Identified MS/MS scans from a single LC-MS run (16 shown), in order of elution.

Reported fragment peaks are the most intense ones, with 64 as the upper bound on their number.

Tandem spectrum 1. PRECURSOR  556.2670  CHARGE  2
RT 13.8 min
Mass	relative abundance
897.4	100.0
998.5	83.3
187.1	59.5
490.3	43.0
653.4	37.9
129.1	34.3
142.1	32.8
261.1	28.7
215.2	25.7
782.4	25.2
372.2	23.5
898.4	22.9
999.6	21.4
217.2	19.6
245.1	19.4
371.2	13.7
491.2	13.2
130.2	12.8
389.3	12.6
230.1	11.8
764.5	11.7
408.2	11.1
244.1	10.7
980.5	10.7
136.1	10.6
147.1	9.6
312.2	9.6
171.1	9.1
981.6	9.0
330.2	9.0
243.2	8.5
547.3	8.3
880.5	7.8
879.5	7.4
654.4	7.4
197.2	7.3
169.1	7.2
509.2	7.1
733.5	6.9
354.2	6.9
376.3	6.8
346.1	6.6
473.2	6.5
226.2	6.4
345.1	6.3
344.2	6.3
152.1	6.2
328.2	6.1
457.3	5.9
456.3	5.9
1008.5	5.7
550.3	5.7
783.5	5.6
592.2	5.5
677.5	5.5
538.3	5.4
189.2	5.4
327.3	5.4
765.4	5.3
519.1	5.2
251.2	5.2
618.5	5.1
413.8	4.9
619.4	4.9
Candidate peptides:
- ITDEYTQNK (prob. 0.99)
Monoisotopic mass: 1110.5193 Da
Share of listed intensity explained: 70%
Backbone bonds with an ion: 8 of 8
Protein: 6-phosphogluconate dehydrogenase, decarboxylating (gnd, P57208)
Residues whose order the peaks leave open: none
Labelled peaks:
y1-H2O: 129.1
imm(Y): 136.1
y1: 147.1
a2: 187.1
b2-H2O: 197.2
b2: 215.2
y2-H2O: 243.2
y2-NH3: 244.1
y2: 261.1
b3-H2O: 312.2
y5++: 327.3
b3: 330.2
y3-H2O: 371.2
y3-NH3: 372.2
y3: 389.3
y4-NH3: 473.2
y4: 490.3
y4 iso1: 491.2
p-H2O++: 547.3
y5: 653.4
y5 iso1: 654.4
y6: 782.4
y6 iso1: 783.5
y7-H2O: 879.5
y7-NH3: 880.5
y7: 897.4
y7 iso1: 898.4
y8-H2O: 980.5
y8: 998.5
y8 iso1: 999.6

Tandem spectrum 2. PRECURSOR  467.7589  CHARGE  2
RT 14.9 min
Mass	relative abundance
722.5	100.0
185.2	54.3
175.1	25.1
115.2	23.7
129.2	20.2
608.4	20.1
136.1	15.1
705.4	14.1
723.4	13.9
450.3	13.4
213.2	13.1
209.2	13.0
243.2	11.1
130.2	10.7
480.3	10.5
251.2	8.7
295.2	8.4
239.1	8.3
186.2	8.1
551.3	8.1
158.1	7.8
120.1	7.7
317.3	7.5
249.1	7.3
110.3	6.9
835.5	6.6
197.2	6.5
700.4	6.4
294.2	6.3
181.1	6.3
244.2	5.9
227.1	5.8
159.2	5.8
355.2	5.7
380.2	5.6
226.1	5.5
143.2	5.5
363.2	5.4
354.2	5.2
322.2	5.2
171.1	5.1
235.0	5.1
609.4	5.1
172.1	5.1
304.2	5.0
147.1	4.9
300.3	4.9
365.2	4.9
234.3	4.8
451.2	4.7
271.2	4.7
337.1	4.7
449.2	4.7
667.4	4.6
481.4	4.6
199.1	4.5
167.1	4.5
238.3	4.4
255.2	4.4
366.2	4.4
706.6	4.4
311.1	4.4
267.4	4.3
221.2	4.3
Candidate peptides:
- VINGAYAAR (prob. 0.99)
Monoisotopic mass: 933.5032 Da
Share of listed intensity explained: 49%
Backbone bonds with an ion: 7 of 8
Protein: Dihydrolipoyllysine-residue acetyltransferase component of pyruvate dehydrogenase complex (aceF, P57302)
Residues whose order the peaks leave open: none
Labelled peaks:
imm(Y): 136.1
y1-NH3: 158.1
y1: 175.1
a2: 185.2
b2: 213.2
y3-NH3: 300.3
y3: 317.3
y4: 480.3
y4 iso1: 481.4
y5: 551.3
y6: 608.4
y6 iso1: 609.4
y7-NH3: 705.4
y7-NH3 iso1: 706.6
y7: 722.5
y7 iso1: 723.4
y8: 835.5

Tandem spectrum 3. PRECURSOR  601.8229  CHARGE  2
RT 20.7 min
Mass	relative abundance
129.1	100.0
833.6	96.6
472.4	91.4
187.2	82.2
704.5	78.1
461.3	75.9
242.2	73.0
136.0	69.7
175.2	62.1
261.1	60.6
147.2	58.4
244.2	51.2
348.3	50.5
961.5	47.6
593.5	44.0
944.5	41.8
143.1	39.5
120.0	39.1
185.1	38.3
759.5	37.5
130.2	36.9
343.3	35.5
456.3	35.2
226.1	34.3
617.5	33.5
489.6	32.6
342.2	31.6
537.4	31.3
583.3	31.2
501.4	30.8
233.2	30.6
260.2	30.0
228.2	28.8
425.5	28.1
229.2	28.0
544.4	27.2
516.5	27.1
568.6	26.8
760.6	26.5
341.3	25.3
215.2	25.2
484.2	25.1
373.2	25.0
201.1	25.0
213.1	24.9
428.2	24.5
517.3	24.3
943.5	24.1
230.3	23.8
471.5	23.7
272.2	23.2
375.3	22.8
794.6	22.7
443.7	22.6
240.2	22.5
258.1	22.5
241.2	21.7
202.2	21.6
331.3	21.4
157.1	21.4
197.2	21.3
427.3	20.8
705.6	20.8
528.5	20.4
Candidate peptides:
- AGIQESGVLSNK (prob. 0.99)
Monoisotopic mass: 1201.6303 Da
Share of listed intensity explained: 32%
Backbone bonds with an ion: 9 of 11
Protein: Flagellar hook protein FlgE (flgE, P57422)
Residues whose order the peaks leave open: A1-G2, G7-V8
Labelled peaks:
b2: 129.1
y1: 147.2
b3: 242.2
y2: 261.1
y3-NH3: 331.3
a4: 342.2
y3: 348.3
y4: 461.3
y6: 617.5
y7: 704.5
y7 iso1: 705.6
y8: 833.6
y9-H2O: 943.5
y9: 961.5

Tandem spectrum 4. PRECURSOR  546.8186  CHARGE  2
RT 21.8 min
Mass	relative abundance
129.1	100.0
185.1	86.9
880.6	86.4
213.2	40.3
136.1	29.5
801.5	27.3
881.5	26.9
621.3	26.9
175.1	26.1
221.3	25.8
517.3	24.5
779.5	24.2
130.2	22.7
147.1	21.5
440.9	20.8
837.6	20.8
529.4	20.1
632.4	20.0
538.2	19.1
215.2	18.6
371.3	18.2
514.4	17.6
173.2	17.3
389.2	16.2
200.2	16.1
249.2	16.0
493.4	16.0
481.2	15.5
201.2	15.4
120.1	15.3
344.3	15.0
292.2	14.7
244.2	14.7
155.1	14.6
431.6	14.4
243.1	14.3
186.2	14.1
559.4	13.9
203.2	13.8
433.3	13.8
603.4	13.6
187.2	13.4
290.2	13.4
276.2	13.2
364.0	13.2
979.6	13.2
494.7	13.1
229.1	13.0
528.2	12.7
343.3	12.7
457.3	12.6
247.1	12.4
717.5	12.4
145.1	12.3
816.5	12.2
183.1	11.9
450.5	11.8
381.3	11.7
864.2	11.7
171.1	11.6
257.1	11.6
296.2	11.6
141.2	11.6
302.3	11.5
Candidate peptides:
- IVTFDKELK (prob. 0.98)
Monoisotopic mass: 1091.6227 Da
Share of listed intensity explained: 40%
Backbone bonds with an ion: 7 of 8
Protein: Sulfate adenylyltransferase subunit 1 (cysN, P57498)
Residues whose order the peaks leave open: E7-L8
Labelled peaks:
imm(F): 120.1
y1-H2O: 129.1
y1: 147.1
a2: 185.1
b2: 213.2
y2-NH3: 243.1
b3-H2O: 296.2
y3: 389.2
y7++: 440.9
y4: 517.3
y5: 632.4
y6: 779.5
y7: 880.6
y7 iso1: 881.5
y8: 979.6

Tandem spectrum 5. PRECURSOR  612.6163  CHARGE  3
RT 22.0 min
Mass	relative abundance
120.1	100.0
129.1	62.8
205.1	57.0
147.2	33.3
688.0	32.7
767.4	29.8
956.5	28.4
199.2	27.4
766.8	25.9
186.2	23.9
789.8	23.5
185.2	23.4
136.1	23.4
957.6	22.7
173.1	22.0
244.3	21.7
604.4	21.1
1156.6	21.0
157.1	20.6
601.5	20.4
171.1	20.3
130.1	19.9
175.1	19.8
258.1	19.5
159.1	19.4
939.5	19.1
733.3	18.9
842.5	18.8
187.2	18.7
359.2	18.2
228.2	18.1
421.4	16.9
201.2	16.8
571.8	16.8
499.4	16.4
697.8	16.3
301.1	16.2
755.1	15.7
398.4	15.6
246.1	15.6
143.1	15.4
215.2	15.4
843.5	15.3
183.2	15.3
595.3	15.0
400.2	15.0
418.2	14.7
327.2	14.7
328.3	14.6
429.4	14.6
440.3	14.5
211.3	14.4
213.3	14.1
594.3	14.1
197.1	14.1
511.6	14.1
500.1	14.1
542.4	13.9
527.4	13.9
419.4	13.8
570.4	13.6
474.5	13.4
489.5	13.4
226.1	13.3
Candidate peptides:
- FGVSASMSINSNNHNEK (prob. 0.99)
Monoisotopic mass: 1834.8268 Da
Share of listed intensity explained: 30%
Backbone bonds with an ion: 8 of 16
Protein: Large ribosomal subunit protein bL12 (rplL, P57147)
Residues whose order the peaks leave open: F1-G2, V3-A5, S6-M7, S11-N13, H14-E16
Labelled peaks:
imm(F): 120.1
y1-H2O: 129.1
y1: 147.2
b2: 205.1
y4: 527.4
y12++: 688.0
b8: 767.4
y7: 842.5
y8: 956.5
y10: 1156.6

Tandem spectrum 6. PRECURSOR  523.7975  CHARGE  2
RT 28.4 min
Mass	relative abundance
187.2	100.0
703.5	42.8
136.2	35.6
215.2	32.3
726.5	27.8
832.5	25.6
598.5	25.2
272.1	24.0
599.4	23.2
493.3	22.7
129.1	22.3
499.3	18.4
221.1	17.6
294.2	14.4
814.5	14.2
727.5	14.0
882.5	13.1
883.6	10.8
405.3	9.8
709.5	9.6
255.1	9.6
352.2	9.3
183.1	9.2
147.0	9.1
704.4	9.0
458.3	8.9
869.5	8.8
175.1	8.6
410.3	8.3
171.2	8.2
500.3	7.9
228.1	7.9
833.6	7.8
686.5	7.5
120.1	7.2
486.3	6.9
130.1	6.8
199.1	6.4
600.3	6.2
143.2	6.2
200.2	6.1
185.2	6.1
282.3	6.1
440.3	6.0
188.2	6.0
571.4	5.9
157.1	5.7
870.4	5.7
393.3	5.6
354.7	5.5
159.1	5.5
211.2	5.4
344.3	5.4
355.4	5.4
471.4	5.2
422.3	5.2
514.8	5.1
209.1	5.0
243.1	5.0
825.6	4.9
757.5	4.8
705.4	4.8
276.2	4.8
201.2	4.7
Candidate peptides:
- TIEPIAQFK (prob. 0.99)
Monoisotopic mass: 1045.5808 Da
Share of listed intensity explained: 46%
Backbone bonds with an ion: 6 of 8
Protein: Bifunctional aspartokinase/homoserine dehydrogenase (thrA, P57290)
Residues whose order the peaks leave open: T1-I2, P4-I5
Labelled peaks:
imm(F): 120.1
y1-H2O: 129.1
y1: 147.0
a2: 187.2
b2: 215.2
y2-H2O: 276.2
y2: 294.2
b3: 344.3
y6++: 352.2
y3-NH3: 405.3
y3: 422.3
y4: 493.3
p-H2O++: 514.8
y6-NH3: 686.5
y6: 703.5
y6 iso1: 704.4
y7-H2O: 814.5
y7: 832.5
y7 iso1: 833.6
b8-H2O: 882.5

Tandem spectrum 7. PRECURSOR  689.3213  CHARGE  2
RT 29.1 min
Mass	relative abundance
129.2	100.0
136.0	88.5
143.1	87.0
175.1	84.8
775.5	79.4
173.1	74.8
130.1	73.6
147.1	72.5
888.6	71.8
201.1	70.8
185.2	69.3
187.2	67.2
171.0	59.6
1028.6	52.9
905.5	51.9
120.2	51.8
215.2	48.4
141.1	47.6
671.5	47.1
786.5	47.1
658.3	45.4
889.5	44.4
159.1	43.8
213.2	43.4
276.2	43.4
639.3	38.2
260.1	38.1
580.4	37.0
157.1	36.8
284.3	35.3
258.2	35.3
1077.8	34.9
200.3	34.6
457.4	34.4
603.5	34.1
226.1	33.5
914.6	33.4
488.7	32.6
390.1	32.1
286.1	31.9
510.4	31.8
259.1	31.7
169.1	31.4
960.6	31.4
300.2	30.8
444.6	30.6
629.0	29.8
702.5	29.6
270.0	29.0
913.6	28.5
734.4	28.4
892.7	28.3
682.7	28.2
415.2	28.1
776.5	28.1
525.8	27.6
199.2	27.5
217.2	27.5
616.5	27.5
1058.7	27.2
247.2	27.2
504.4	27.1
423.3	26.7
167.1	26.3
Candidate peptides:
- TTM[Oxidation]NQFESYIK (prob. 0.99)
Monoisotopic mass: 1376.6282 Da
Share of listed intensity explained: 26%
Backbone bonds with an ion: 8 of 10
Protein: Lon protease (lon, P57549)
Residues whose order the peaks leave open: T1-M3
Labelled peaks:
imm(F): 120.2
y1-H2O: 129.2
imm(Y): 136.0
y1: 147.1
a2: 175.1
b2-H2O: 185.2
y2: 260.1
y3: 423.3
y4: 510.4
y5: 639.3
y6: 786.5
y7: 914.6
y8: 1028.6

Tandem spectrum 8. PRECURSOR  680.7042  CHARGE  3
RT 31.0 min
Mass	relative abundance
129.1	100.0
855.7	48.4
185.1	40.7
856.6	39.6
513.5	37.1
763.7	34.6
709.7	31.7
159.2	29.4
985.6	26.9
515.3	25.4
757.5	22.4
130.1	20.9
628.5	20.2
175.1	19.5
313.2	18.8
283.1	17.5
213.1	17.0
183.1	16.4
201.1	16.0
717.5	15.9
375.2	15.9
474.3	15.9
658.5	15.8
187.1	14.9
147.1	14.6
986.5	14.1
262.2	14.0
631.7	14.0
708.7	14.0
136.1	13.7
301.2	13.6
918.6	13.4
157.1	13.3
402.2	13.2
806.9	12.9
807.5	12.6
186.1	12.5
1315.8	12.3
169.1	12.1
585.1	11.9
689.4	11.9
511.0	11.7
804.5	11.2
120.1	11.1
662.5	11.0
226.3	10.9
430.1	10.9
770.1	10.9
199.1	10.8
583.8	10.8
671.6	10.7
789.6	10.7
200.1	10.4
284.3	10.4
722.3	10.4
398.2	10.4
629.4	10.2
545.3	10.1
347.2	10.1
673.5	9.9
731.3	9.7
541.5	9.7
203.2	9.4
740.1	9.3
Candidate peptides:
- SDKPSPISDKEVEIIINR (prob. 0.99)
Monoisotopic mass: 2039.0899 Da
Share of listed intensity explained: 35%
Backbone bonds with an ion: 10 of 17
Protein: Transcription termination/antitermination protein NusG (nusG, P57151)
Residues whose order the peaks leave open: S1-D2, S5-I7, S8-K10, I16-N17
Labelled peaks:
y1: 175.1
b2-H2O: 185.1
b2: 203.2
b3-H2O: 313.2
y3: 402.2
y4 or b5: 515.3
b11-H2O++: 583.8
y5: 628.5
y5 iso1: 629.4
y11++: 658.5
y6: 757.5
y13++ or b14++: 763.7
y14++: 806.9
y15++: 855.7
y7: 856.6
y8: 985.6
y8 iso1: 986.5
y11: 1315.8

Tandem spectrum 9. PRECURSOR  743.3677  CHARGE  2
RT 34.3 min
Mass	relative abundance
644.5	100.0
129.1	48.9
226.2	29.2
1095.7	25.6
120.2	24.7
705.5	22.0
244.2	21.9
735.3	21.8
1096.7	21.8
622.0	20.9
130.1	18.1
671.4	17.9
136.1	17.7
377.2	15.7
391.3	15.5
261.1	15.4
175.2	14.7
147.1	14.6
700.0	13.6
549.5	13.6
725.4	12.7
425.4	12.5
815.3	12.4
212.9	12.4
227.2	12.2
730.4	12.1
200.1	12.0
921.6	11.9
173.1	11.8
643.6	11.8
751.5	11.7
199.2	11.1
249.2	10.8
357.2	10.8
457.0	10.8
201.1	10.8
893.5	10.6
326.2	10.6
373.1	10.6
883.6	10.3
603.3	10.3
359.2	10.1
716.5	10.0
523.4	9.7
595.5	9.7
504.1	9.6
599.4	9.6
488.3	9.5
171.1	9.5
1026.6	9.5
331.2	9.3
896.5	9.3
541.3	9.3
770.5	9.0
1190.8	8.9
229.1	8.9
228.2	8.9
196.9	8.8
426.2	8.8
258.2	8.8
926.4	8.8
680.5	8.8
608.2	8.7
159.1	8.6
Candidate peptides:
- KDFPDLVYMTEK (prob. 0.99)
Monoisotopic mass: 1484.7221 Da
Share of listed intensity explained: 38%
Backbone bonds with an ion: 8 of 11
Protein: Protein translocase subunit SecA (secA, P57297)
Residues whose order the peaks leave open: K1-D2, Y8-M9, T10-E11
Labelled peaks:
imm(F): 120.2
y1-H2O: 129.1
imm(Y): 136.1
y1: 147.1
b2-H2O: 226.2
b2: 244.2
y2-H2O: 258.2
b3-H2O: 373.1
y3: 377.2
b3: 391.3
b4: 488.3
b5: 603.3
y10++: 622.0
y5: 671.4
b6: 716.5
y6: 770.5
b7: 815.3
y7: 883.6
y9: 1095.7
y9 iso1: 1096.7

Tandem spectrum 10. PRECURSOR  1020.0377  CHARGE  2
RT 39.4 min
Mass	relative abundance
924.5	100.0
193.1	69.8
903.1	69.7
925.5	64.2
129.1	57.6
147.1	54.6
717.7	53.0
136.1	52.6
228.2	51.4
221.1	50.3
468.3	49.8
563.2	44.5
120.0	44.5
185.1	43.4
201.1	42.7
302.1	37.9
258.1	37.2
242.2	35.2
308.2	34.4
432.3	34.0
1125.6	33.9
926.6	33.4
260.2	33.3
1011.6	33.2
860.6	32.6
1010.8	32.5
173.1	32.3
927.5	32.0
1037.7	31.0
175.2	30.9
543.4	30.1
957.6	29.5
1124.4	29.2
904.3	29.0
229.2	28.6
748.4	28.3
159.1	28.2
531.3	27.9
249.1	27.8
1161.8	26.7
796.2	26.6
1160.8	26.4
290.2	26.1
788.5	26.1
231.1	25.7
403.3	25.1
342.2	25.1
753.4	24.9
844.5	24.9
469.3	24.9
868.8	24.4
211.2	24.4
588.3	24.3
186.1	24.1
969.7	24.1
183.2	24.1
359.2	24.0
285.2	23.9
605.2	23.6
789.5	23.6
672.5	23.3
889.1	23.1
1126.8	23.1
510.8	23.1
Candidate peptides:
- FTAEGVQEIDYKDIAVLK (prob. 0.90)
Monoisotopic mass: 2038.0623 Da
Share of listed intensity explained: 28%
Backbone bonds with an ion: 8 of 17
Protein: Small ribosomal subunit protein bS18 (rpsR, P57626)
Residues whose order the peaks leave open: F1-T2, G5-V6, Q7-D13, I14-A15
Labelled peaks:
y1-H2O: 129.1
imm(Y): 136.1
y1: 147.1
a2: 221.1
b2-H2O: 231.1
y2-H2O: 242.2
b2: 249.1
y2: 260.2
b3-H2O: 302.1
y3-NH3: 342.2
y3: 359.2
y5: 543.4
b6: 605.2
y14++: 796.2
b8-H2O: 844.5
y15++: 860.6
b9-H2O: 957.6
p-H2O++: 1010.8

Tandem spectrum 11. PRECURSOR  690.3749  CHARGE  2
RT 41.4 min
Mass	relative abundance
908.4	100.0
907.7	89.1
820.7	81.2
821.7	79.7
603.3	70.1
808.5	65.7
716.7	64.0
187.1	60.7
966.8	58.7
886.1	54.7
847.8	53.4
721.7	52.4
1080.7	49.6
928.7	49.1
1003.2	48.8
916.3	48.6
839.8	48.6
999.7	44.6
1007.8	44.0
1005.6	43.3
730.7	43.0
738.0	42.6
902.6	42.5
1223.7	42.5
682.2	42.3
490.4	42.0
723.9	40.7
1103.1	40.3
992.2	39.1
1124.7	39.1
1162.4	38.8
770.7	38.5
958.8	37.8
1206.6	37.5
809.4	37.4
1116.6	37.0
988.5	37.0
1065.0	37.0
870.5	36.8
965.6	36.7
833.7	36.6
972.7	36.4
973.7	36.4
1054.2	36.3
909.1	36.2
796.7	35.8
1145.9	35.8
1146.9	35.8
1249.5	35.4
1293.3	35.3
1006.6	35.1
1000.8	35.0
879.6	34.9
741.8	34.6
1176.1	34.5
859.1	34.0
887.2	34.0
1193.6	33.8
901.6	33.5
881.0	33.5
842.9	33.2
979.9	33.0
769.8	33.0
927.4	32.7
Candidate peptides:
- GELNSYLIEITK (prob. 0.90)
Monoisotopic mass: 1378.7344 Da
Share of listed intensity explained: 15%
Backbone bonds with an ion: 7 of 11
Protein: 6-phosphogluconate dehydrogenase, decarboxylating (gnd, P57208)
Residues whose order the peaks leave open: G1-E2, E9-K12
Labelled peaks:
b2: 187.1
y4: 490.4
y5: 603.3
y6: 716.7
y7: 879.6
y8: 966.8
y9: 1080.7
y10: 1193.6

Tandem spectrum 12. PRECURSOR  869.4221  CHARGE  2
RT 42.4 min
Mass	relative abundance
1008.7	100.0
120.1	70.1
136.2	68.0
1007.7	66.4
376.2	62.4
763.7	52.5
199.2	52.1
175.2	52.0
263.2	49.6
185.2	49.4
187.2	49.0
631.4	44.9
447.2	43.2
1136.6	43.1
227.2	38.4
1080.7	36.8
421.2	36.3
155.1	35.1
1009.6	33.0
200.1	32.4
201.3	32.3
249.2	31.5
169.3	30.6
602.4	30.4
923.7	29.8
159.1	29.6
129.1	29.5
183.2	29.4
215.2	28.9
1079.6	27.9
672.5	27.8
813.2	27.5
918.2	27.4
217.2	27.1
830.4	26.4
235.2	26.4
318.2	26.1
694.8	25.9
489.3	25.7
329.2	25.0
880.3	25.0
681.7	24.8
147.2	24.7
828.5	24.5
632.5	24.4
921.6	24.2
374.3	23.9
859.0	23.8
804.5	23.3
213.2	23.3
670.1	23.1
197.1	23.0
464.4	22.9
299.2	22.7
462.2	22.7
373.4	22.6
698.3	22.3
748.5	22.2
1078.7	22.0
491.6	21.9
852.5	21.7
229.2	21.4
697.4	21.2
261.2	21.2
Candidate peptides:
- FDLIISDSTDPIGC[Carbamidomethyl]GK (prob. 0.99)
Monoisotopic mass: 1736.8291 Da
Share of listed intensity explained: 20%
Backbone bonds with an ion: 8 of 15
Protein: Polyamine aminopropyltransferase (speE, P57305)
Residues whose order the peaks leave open: F1-D2, S6-D7, S8-D10, P11-I12, G13-G15
Labelled peaks:
y1-H2O: 129.1
y1: 147.2
a2: 235.2
b2: 263.2
b3: 376.2
y4: 421.2
b4: 489.3
b5: 602.4
y6: 631.4
y6 iso1: 632.5
b7: 804.5
y11: 1136.6

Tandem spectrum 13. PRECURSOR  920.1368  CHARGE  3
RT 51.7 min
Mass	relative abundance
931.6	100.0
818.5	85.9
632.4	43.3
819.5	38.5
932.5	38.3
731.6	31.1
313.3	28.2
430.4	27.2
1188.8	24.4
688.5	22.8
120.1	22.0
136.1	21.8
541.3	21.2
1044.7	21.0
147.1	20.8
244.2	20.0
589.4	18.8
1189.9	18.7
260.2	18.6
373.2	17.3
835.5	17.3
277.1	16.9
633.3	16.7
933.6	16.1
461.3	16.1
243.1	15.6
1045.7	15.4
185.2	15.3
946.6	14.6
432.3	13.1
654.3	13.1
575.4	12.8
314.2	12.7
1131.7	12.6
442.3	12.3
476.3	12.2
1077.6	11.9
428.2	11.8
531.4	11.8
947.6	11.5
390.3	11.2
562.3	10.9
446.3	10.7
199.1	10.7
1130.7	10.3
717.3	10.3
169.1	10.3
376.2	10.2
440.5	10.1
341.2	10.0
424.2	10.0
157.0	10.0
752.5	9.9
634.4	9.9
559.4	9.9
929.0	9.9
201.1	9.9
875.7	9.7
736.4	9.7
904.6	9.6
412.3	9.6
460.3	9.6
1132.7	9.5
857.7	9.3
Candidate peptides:
- IAQFEVFNQSYNEGSIISVSDGIIK (prob. 0.99)
Monoisotopic mass: 2757.3861 Da
Share of listed intensity explained: 61%
Backbone bonds with an ion: 17 of 24
Protein: ATP synthase subunit alpha (atpA, P57122)
Residues whose order the peaks leave open: I1-A2, N8-Q9, S10-E13, S20-D21, G22-I23
Labelled peaks:
imm(F): 120.1
imm(Y): 136.1
y1: 147.1
b2: 185.2
y2: 260.2
b3: 313.3
y4: 430.4
a4: 432.3
b4: 460.3
b5: 589.4
y6: 632.4
y6 iso1: 633.3
b6: 688.5
y7: 731.6
y8: 818.5
y8 iso1: 819.5
b7: 835.5
y9: 931.6
y9 iso1: 932.5
y10: 1044.7
y10 iso1: 1045.7
b9: 1077.6
y11: 1131.7
y11 iso1: 1132.7
y12: 1188.8
y12 iso1: 1189.9

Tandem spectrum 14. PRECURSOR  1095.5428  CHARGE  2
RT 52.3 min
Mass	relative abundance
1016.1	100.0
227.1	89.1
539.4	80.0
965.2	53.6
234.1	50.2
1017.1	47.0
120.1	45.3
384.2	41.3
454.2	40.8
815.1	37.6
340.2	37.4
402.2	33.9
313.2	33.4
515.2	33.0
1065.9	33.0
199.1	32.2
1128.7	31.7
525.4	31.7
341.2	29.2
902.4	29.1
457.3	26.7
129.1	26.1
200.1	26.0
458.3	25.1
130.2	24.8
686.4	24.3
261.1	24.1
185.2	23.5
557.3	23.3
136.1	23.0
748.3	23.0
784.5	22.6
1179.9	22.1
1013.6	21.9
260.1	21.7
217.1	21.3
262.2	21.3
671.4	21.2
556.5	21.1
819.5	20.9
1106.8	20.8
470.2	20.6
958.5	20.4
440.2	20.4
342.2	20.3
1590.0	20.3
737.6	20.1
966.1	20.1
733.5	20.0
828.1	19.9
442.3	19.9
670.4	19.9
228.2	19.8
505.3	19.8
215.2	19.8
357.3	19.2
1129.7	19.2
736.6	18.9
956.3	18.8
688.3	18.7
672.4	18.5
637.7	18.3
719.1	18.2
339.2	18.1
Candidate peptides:
- NFPEINAYIDQTDIVFYK (prob. 0.90)
Monoisotopic mass: 2189.0681 Da
Share of listed intensity explained: 22%
Backbone bonds with an ion: 7 of 17
Protein: Dihydrolipoyllysine-residue succinyltransferase component of 2-oxoglutarate dehydrogenase complex (sucB, P57389)
Residues whose order the peaks leave open: N1-F2, P3-I5, N6-I9, Q11-T12, D13-I14, F16-K18
Labelled peaks:
imm(F): 120.1
y1-H2O: 129.1
imm(Y): 136.1
a2: 234.1
y3-NH3: 440.2
y3: 457.3
b4-H2O: 470.2
y4: 556.5
y6: 784.5
y16++: 965.2
y8: 1013.6
y9: 1128.7
y9 iso1: 1129.7
y13: 1590.0

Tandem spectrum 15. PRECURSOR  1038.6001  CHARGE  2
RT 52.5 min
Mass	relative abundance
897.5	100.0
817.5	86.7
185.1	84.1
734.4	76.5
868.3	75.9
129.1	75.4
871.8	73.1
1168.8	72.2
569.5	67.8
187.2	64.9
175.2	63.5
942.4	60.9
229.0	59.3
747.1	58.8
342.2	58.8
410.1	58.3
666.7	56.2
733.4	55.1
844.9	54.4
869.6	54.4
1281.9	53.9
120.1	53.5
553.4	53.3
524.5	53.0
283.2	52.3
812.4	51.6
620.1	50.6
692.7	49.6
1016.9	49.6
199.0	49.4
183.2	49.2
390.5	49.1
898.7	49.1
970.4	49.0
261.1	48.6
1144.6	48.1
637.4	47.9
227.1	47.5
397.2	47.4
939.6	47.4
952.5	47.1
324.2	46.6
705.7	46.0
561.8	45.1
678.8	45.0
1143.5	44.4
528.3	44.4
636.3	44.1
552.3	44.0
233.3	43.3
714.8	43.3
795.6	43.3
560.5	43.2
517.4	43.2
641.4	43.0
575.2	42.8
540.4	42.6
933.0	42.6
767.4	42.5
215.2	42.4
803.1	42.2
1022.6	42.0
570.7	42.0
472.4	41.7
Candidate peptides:
- NNINILLINGPNLNLLGTR (prob. 0.90)
Monoisotopic mass: 2075.1851 Da
Share of listed intensity explained: 17%
Backbone bonds with an ion: 7 of 18
Protein: 3-dehydroquinate dehydratase (aroQ, P57479)
Residues whose order the peaks leave open: N4-I5, G10-T18
Labelled peaks:
y1: 175.2
b2: 229.0
b3: 342.2
b5: 569.5
y12++: 641.4
b7: 795.6
y16++: 868.3
b9: 1022.6
y11: 1168.8
y12: 1281.9

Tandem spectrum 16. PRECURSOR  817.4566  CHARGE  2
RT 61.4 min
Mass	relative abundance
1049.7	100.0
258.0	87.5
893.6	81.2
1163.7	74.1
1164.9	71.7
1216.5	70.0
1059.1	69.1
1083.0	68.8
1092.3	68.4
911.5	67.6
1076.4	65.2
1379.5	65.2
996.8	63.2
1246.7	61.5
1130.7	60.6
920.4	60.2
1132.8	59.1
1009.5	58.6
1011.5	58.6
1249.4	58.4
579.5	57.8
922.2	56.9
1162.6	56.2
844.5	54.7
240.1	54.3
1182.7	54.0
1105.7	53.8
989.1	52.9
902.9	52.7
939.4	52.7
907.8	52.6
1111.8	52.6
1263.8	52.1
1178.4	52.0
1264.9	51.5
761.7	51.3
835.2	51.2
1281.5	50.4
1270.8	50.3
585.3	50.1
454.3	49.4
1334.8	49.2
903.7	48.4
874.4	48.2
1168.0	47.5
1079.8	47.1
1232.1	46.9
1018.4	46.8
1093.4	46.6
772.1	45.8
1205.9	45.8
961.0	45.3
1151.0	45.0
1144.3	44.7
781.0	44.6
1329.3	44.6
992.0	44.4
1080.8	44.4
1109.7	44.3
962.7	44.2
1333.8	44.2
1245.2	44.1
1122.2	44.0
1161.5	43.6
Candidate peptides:
- EQITIESALFELLK (prob. 0.90)
Monoisotopic mass: 1632.8974 Da
Share of listed intensity explained: 13%
Backbone bonds with an ion: 5 of 13
Protein: Argininosuccinate lyase (argH, P57159)
Residues whose order the peaks leave open: E1-Q2, S7-K14
Labelled peaks:
b2: 258.0
b5: 585.3
y8: 920.4
y9: 1049.7
y10: 1162.6
y11: 1263.8
y11 iso1: 1264.9

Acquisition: organism=Buchnera aphidicola str. APS (Acyrthosiphon pisum). Sample details: strain: APS (symbiont of Acyrthosiphon pisum); material: Buchnera cells isolated from pea aphids; host: Acyrthosiphon pisum line LSR1, 4th instar. Proteins were digested with trypsin. For these measurements the instrument was Orbitrap Fusion. The fragment scans are low resolution (about ±0.5 m/z).